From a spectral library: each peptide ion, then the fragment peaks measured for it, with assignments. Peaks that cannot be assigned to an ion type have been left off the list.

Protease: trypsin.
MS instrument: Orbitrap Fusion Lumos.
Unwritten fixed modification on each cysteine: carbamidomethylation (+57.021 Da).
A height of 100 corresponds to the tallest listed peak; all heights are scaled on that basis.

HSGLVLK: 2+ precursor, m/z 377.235
110.071  100% <immonium H>;
395.202  63% <b4+>;
147.113  50% <y1+>;
129.102  44% <y1-H2O+>;
494.269  43% <b5+>;
130.086  41% <y1-NH3+>;
225.098  26% <b2+>;
260.196  23% <y2+>;
466.276  23% <a5+>;
258.144  22% <internal-SGL>;
367.207  19% <a4+>;
476.262  17% <b5-H2O+>;
282.119  15% <b3+>;
616.403  9% <y6+>;
357.212  7% <internal-SGLV>;
529.371  4% <y5+>;
242.184  4% <y2-H2O+>;
197.103  4% <a2+>
Match confidence: high, 99%